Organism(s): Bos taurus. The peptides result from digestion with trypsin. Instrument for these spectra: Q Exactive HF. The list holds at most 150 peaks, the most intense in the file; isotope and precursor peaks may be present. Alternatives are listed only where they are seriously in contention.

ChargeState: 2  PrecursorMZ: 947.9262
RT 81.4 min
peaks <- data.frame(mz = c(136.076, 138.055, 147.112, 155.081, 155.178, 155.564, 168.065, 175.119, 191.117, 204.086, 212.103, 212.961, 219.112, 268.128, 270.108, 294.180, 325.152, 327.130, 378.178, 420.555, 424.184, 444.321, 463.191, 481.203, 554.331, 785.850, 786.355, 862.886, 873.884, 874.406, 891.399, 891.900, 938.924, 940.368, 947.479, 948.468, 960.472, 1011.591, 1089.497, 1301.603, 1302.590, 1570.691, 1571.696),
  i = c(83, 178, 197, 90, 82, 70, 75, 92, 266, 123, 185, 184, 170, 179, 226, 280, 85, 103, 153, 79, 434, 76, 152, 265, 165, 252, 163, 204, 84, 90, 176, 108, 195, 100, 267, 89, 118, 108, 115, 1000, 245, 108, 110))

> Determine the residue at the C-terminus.
Lysine, written K.

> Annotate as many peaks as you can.
y_1 147.11 | y_2 294.18 | y_4 554.33 | y_7 960.47 | y_10 1301.60 | y_13 1570.69 | y_13^2 785.85 | y_15^2 862.89 | y_16^2 891.40 | b_3 268.13 | b_4 325.15 | precursor-H2O^2 938.92 | GP internal 155.08 | GPG internal 212.10 | PGD internal 270.11 | GPGD internal 327.13 | PGPGD internal 424.18 | Imm-Y 136.08 | y_13^2 M+1 786.36 | y_16^2 M+1 891.90 | y_13 M+1 1571.70

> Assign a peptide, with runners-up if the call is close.
(ac)-AGPGPGDPDEQYDFLFK 0.99

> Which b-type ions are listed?
b3 and b4.

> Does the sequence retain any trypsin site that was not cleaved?
No missed sites.